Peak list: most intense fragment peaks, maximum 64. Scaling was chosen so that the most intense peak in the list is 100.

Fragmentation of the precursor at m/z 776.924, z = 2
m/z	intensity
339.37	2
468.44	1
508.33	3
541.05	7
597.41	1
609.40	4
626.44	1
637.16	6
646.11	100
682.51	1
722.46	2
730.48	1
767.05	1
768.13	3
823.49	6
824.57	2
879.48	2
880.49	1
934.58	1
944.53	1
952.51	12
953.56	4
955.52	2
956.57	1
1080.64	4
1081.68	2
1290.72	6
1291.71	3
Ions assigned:
ion	m/z
y4	508.33
y5	609.40
y6	722.46
y7	823.49
y8	952.51
y9	1080.64
y9^2	541.05
y11	1290.72
y11^2	646.11
b6	730.48
y11-18^2	637.16
precursor-18^2	768.13
y7 isotope	824.57
y8 isotope	953.56
y9 isotope	1081.68
y11 isotope	1291.71
Call: YVPLKETITGFER (prob. 0.99)
Share of listed intensity explained: 90% | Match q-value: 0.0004 | Neutral mass: 1551.833 Da

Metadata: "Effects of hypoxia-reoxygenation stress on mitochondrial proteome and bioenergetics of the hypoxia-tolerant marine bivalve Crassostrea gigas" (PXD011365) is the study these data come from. The sample was taken from Magallana gigas. Sample conditions: material: gill mitochondria. Digestion enzyme: trypsin. Which fragmentation method? CID. Fragment m/z values are accurate only to about 0.5.